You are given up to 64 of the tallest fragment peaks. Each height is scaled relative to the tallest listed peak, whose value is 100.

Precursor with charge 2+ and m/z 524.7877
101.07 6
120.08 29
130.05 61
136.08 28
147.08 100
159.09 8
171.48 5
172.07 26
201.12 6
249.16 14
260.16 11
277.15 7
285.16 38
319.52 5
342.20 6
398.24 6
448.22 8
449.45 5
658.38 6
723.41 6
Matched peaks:
y1 +Q 147.08
y2 +L 260.16
b2 +NG 172.07
b3 +I 285.16
b4 +Y 448.22
y1-NH3 130.05
int IY-CO 249.16
int IY 277.15
imm(Q) 101.07
imm(Y) 136.08
Candidates, best first:
1. NGIYIIDLQ (confidence 99%)
Formula: C48H77N11O15
Calculated monoisotopic mass: 1047.5601 Da
Intensity explained: 78%
Organism: Bacillus subtilis
Neutral mass: 1047.561 Da
Specificity: one end was not made by the enzyme
Residues the ladder does not order: N1-G2, I5-D7

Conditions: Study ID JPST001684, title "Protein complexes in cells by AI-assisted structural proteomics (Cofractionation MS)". Taxon: Bacillus subtilis subsp. subtilis str. 168. Experimental condition: strain: 168. Cleaved with trypsin. Spectra from Q Exactive.